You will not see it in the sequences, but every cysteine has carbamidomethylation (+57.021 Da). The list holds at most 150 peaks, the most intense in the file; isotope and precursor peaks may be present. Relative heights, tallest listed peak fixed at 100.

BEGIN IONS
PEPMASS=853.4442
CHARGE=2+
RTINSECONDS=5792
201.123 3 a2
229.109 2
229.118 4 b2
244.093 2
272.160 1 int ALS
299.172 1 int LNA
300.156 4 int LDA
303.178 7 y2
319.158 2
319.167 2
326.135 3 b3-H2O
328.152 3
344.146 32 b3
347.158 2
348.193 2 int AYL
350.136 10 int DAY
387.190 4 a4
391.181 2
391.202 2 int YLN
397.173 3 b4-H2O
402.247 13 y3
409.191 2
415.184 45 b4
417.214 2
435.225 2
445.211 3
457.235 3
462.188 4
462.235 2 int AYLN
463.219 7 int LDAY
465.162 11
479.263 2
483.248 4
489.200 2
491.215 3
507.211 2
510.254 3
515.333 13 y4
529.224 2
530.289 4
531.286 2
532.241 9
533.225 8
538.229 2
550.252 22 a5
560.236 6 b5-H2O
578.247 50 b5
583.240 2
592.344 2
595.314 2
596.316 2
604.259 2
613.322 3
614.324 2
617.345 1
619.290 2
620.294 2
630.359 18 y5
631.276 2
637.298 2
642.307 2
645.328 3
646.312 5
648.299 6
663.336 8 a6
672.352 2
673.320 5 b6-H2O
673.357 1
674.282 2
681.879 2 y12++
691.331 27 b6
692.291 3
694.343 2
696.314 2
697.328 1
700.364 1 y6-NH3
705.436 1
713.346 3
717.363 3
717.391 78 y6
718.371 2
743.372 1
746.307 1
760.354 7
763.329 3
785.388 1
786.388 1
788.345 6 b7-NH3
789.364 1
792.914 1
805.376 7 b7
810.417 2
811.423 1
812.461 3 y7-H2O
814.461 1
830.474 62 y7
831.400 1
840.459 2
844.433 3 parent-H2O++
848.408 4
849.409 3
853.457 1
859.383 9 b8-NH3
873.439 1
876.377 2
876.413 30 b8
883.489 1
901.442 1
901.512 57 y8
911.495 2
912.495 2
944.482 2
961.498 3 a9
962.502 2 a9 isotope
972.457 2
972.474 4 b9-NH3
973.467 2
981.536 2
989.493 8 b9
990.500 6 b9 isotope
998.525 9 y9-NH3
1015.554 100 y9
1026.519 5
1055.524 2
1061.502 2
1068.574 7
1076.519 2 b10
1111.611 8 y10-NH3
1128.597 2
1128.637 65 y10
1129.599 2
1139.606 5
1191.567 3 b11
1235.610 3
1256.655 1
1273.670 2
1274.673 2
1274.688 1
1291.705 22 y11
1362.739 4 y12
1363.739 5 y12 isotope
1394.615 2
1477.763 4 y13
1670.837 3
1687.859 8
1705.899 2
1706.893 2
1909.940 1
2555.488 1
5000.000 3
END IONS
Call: DLDAYLNALSDIVQR, 0.99
Molecular formula: C74H120N20O26
Error: +3.3 ppm
Matched intensity: 76%
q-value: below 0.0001

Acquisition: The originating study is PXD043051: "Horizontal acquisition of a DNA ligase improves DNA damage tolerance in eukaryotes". In terms of species, the sample is from Adineta vaga. Protease: trypsin. Mass spectrometer: timsTOF Pro.